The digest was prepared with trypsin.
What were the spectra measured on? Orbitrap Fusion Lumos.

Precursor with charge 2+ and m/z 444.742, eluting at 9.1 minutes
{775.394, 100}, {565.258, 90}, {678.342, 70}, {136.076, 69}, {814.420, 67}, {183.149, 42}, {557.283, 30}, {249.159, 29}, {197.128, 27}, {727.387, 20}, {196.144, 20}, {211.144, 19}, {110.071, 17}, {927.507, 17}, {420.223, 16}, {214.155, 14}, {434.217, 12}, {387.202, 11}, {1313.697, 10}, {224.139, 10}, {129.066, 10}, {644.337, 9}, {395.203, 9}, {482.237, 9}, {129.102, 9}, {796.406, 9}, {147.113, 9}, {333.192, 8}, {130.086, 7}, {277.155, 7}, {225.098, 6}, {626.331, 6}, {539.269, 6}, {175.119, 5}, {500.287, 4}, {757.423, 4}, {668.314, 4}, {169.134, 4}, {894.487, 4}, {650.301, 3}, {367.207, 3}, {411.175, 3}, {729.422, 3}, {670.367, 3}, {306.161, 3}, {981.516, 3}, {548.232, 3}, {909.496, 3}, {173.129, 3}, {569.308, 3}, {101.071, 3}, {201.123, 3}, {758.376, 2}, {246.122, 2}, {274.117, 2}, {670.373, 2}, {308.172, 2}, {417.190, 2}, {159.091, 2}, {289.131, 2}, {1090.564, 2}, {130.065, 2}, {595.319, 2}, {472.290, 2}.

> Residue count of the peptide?
7 residues.

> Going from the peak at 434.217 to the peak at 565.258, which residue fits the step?
They sit 131.041 apart, and that matches methionine (M) (residue mass 131.040).

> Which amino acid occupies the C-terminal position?
Arginine, symbol R.

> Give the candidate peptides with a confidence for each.
LPIMQMR, 0.99

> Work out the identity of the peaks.
175.119 y1, 306.161 y2, 434.217 y3, 565.258 y4, 678.342 y5, 775.394 y6, 211.144 b2, 289.131 y2-NH3, 417.190 y3-NH3, 548.232 y4-NH3, 183.149 a2, 101.071 Q immonium

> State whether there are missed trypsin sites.
No site was missed.

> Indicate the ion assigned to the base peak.
m/z 775.394 corresponds to y6, i.e. the last 6 residues (PIMQMR), charge 1+.

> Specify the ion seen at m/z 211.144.
m/z 211.144 represents b2, namely the first 2 residues (LP), charge 1+.